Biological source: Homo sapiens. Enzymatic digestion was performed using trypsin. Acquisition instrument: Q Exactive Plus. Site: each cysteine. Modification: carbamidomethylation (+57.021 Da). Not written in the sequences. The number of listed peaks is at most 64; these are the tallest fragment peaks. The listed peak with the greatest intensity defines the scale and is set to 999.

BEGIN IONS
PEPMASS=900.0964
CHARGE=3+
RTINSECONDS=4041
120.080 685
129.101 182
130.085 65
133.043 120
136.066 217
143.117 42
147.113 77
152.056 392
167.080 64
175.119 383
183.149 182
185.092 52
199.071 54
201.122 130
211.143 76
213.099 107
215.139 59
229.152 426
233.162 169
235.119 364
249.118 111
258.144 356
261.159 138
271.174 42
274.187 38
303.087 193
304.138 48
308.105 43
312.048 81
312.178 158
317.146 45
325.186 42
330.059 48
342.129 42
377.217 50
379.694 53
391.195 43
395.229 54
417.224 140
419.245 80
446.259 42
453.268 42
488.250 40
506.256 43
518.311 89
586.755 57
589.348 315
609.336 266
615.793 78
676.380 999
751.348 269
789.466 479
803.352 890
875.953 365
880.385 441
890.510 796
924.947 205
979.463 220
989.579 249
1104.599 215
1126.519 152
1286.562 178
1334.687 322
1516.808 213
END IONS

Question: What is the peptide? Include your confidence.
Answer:
1) SGLFTNTEPHS[Phospho]ITEDVTISAVMLR	85%
2) SGLFTNTEPHSIT[Phospho]EDVTISAVMLR	10%
These differ only in where the modification sits.

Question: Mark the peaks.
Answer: 120.080 imm(F); 175.119 y(1); 201.122 internal VT; 215.139 internal IT; 233.162 internal LF-CO; 235.119 internal PH; 258.144 b(3); 261.159 internal LF; 271.174 y(2)-NH3; 317.146 internal TNT; 419.245 y(3); 488.250 b(5)-H2O; 506.256 b(5); 518.311 y(4); 589.348 y(5); 676.380 y(6); 789.466 y(7); 875.953 y(16)-H3PO4++; 890.510 y(8); 924.947 y(16)++; 989.579 y(9); 1104.599 y(10); 1334.687 y(12); 1516.808 y(14)-H3PO4

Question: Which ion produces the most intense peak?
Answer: The peak at m/z 676.380 comes from y(6), that is, the last 6 residues (SAVMLR), charge 1+.

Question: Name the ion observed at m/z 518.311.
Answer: The ion at m/z 518.311 is y(4), corresponding to the last 4 residues (VMLR), charge 1+.

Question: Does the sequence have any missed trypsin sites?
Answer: Count: 0.